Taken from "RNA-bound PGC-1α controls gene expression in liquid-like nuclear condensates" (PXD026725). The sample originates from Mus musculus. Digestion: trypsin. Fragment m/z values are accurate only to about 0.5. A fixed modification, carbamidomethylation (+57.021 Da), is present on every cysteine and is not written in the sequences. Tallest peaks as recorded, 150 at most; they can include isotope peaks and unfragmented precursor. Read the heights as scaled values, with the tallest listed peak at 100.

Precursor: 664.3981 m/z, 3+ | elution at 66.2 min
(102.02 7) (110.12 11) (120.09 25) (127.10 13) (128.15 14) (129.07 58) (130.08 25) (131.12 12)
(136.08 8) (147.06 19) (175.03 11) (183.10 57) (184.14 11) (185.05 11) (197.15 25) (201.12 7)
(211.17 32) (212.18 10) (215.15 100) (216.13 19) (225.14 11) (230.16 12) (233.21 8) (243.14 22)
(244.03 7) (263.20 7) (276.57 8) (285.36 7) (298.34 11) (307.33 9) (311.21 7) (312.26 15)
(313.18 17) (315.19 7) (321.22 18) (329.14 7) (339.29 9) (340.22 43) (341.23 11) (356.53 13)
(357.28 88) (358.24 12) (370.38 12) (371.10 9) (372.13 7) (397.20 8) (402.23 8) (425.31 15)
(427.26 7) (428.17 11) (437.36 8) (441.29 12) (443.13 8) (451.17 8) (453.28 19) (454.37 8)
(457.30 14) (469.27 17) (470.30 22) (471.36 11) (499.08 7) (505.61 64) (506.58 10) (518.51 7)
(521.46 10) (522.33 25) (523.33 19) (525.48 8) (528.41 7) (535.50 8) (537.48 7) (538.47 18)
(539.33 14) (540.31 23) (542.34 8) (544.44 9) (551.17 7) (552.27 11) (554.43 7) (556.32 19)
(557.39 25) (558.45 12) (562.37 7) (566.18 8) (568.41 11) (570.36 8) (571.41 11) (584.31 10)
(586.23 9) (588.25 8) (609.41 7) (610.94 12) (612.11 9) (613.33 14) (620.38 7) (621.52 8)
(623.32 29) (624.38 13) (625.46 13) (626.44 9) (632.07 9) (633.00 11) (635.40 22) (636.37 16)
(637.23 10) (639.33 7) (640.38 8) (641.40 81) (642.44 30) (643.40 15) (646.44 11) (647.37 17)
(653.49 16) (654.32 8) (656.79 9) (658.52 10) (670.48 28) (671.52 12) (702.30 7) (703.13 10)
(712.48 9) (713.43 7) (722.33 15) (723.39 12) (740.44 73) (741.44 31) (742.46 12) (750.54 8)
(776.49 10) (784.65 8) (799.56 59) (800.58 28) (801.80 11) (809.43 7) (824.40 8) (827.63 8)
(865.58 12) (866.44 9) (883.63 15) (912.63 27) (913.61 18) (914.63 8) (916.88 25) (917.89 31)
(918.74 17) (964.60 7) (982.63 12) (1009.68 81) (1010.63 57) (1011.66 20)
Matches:
1. EIPSKGVTAVPLEISLPLK	0.99
Molecular formula: C92H159N21O27
Monoisotopic mass: 1990.1714 Da
Intensity explained: 34%
Protein: Nascent polypeptide-associated complex subunit alpha, muscle-specific form (Naca, P70670)
Protein positions: 1041-1059
Neutral mass: 1990.172 Da
Residues the ladder does not order: E1-I2, K5-V10, P17-L18
Fragment matches:
- a1, 102.02
- y1-18, 129.07
- y1, 147.06
- a2, 215.15
- b2-18, 225.14
- b2, 243.14
- a3, 312.26
- y3-18, 339.29
- b3, 340.22
- y3, 357.28
- y3 isotope, 358.24
- b4, 427.26
- y4, 470.30
- y9(2+), 505.61
- y5, 557.39
- y5 isotope, 558.45
- y6-17, 653.49
- y6-17 isotope, 654.32
- y6, 670.48
- y6 isotope, 671.52
- y7, 799.56
- y7 isotope, 800.58
- y8, 912.63
- y8 isotope, 913.61
- b10-18, 964.60
- b10, 982.63
- y9, 1009.68
- y9 isotope, 1010.63